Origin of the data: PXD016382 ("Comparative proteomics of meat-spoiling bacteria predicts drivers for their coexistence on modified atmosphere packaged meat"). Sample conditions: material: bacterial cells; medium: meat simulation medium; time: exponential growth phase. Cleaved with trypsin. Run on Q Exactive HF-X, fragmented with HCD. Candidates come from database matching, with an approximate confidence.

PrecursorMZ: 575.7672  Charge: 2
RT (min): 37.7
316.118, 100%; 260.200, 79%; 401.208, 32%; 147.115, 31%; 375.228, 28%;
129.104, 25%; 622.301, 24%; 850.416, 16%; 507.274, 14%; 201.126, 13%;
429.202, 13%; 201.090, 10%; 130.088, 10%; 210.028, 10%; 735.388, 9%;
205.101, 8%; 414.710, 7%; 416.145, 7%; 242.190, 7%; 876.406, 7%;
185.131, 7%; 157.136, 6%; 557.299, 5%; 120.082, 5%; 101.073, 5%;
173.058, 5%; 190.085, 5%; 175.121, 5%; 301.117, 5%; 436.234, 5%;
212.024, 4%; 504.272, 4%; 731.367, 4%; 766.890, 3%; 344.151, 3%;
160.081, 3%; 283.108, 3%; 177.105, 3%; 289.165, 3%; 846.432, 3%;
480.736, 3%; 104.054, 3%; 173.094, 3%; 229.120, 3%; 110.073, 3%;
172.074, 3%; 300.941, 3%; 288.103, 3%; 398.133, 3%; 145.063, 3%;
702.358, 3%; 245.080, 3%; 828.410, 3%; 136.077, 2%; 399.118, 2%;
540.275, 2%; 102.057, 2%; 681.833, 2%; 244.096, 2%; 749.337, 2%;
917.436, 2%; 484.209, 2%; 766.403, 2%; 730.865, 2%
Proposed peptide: DGQDIDAFNR, 99%
Mods: none
Molecular formula: C47H71N15O19
Share of listed intensity explained: 20%
Bond coverage: 8 of 9
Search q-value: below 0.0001
Stretches of unproven order: D1-G2
Labelled peaks:
ion	m/z
y1	175.121
y2	289.165
y3	436.234
y4	507.274
y5	622.301
y6	735.388
y7	850.416
b2	173.058
b3	301.117
b4	416.145
y8-H2O^2	480.736
b3-H2O	283.108
b4-H2O	398.133
b4-NH3	399.118
a2	145.063
imm Q	101.073
imm F	120.082